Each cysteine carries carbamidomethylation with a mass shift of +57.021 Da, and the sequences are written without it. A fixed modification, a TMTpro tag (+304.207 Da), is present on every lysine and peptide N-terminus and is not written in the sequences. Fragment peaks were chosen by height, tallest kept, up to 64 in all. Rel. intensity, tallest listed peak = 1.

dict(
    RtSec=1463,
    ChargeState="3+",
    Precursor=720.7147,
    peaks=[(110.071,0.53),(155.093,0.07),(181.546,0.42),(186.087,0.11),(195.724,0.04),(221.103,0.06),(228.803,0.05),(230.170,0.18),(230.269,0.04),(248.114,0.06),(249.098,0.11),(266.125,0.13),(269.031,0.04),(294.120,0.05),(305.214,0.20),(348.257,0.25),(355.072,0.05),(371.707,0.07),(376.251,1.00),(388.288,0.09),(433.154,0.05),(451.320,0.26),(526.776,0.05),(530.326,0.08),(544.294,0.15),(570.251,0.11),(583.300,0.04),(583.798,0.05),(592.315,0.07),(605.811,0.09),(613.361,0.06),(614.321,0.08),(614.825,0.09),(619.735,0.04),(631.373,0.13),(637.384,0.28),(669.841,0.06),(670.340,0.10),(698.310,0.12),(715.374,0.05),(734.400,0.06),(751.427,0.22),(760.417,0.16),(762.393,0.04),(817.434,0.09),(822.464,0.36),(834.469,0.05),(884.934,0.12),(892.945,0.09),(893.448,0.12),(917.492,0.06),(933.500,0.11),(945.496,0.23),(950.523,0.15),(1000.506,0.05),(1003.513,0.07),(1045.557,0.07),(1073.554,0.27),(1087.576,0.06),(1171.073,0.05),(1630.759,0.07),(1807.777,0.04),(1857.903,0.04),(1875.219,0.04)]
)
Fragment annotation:
- y1 +K, 451.320
- y3 +GE, 637.384
- y4 +N, 751.427
- y5 +A, 822.464
- y6 +Q, 950.523
- y7 +H, 1087.576
- y7++, 544.294
- y14++, 892.945
- b1 +A, 376.251
- b3 +PG, 530.326
- b4 +T, 631.373
- b5 +E, 760.417
- b6 +G, 817.434
- b7 +Q, 945.496
- b8 +Q, 1073.554
- b9++ +H, 605.811
- b10++ +Q, 669.841
- y4-NH3, 734.400
- y6-NH3, 933.500
- b4-H2O, 613.361
- a1, 348.257
- a8, 1045.557
- internal GQ, 186.087
- internal QH, 266.125
- internal PGTEGQ, 570.251
- imm. H, 110.071
- intact tag, 305.214
- b10++ 13C, 670.340
- y14++ 13C, 893.448
First choice: APGTEGQQHQANGEK
Match confidence: 0.99
Molecular formula: C78[13C]14H148N24[15N]4O31
Monoisotopic mass: 2159.1216 Da
Precursor error: +0.3 ppm
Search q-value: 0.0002
Source protein: Protein lifeguard 2 (Faim2, Q8K097)
Residues: 12-26

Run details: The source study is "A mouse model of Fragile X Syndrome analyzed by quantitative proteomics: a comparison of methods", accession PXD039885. The sample under study is from Mus musculus. Recorded for this sample: material: cerebellum; tmt mix: wild type and Fmr1 knockout. The proteins underwent trypsin digestion. The instrument was Orbitrap Eclipse, and the fragmentation method was HCD.